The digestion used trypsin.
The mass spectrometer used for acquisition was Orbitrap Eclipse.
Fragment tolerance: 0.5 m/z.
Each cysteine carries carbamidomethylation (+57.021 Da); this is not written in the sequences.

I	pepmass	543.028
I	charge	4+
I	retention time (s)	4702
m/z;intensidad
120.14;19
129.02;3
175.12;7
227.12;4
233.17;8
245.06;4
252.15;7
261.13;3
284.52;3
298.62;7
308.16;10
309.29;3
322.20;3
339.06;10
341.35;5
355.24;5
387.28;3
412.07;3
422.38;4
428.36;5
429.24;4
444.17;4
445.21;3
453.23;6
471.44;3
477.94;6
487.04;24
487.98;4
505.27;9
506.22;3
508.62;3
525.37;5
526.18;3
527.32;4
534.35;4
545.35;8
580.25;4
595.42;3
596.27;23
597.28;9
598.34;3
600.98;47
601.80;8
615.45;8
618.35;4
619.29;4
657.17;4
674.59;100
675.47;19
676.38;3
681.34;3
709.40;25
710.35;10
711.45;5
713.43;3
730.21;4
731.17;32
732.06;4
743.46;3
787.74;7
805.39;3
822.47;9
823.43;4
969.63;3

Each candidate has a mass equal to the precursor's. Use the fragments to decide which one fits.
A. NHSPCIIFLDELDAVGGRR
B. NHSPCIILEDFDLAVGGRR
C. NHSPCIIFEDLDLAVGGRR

Answer A: NHSPCIIFLDELDAVGGRR.

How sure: very high
What each peak is: 175.12 y1, 615.45 y6, 308.16 y6++, 487.04 y9++, 600.98 y11++, 674.59 y12++, 731.17 y13++, 252.15 b2, 339.06 b3, 596.27 b5, 709.40 b6, 355.24 b6++, 822.47 b7, 969.63 b8, 527.32 y5-NH3, 713.43 y7-NH3, 322.20 b3-NH3, 805.39 b7-NH3, 120.14 Imm-F, 597.28 b5 13C, 710.35 b6 13C, 823.43 b7 13C